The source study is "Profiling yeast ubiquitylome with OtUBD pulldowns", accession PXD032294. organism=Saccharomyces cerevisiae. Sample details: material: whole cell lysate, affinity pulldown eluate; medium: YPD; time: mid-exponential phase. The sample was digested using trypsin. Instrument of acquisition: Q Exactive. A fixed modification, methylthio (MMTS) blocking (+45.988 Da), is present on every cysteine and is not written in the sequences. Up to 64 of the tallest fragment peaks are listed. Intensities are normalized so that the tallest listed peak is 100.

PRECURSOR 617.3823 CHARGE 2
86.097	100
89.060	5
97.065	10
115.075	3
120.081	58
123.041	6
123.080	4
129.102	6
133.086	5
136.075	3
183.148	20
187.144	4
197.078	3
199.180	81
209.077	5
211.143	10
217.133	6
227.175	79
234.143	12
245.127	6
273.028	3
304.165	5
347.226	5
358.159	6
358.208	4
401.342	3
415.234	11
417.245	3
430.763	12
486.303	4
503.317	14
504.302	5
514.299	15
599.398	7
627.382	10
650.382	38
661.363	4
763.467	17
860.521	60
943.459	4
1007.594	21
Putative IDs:
1) LLFPIFGVLSK, 99%
Modifications: none; Theoretical neutral mass: 1232.7533 Da; Precursor error: -2.6 ppm; Explained intensity: 88%; Bonds covered: 7 of 10; Protein match: ADP-ribosylation factor guanine nucleotide-exchange factor SEC7 (SEC7, P11075); Taxon: Saccharomyces cerevisiae; Neutral mass: 1232.750 Da
Matched peaks:
86.097	Imm-L/I
120.081	Imm-F
129.102	y_1-H2O+
183.148	int. PI-CO
199.180	a_2+
211.143	int. PI
217.133	int. FP-CO
227.175	b_2+
234.143	y_2+
245.127	int. FP
304.165	int. FGV
347.226	y_3+
358.208	int. LFP
415.234	int. PIFG
417.245	int. IFGV
430.763	y_8++
503.317	y_5+
504.302	y_9++
514.299	int. PIFGV
627.382	int. PIFGVL
650.382	y_6+
763.467	y_7+
860.521	y_8+
1007.594	y_9+